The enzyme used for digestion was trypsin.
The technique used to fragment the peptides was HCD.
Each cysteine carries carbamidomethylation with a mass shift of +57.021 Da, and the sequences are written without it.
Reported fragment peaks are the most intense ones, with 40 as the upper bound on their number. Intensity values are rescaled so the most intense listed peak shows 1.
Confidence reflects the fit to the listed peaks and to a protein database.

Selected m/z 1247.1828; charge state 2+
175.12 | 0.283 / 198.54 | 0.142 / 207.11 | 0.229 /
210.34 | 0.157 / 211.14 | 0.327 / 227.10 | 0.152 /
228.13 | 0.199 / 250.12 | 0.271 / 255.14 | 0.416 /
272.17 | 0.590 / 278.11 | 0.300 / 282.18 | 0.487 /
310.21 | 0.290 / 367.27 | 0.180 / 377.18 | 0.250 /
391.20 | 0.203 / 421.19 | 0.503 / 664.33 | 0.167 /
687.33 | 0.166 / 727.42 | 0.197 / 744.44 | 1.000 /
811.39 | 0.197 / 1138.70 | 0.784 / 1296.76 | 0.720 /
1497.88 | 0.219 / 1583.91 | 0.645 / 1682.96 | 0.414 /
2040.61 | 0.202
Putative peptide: SFWINYVSSLSAPLAIPLVYPR [0.45] or SFWINYVSSISAPLAIPLVYPR [0.45]
Precursor neutral mass: 2492.351 Da
Fragment ions, assuming the first:
mz,ion
175.12,y1
272.17,y2
744.44,y6
1138.70,y10
1296.76,y12
1583.91,y15
1682.96,y16
421.19,b3
255.14,y2-NH3
727.42,y6-NH3
207.11,a2
211.14,internal-PL
228.13,internal-IN
250.12,internal-NY-CO
278.11,internal-NY
282.18,internal-APL
310.21,internal-PLV
377.18,internal-NYV
391.20,internal-INY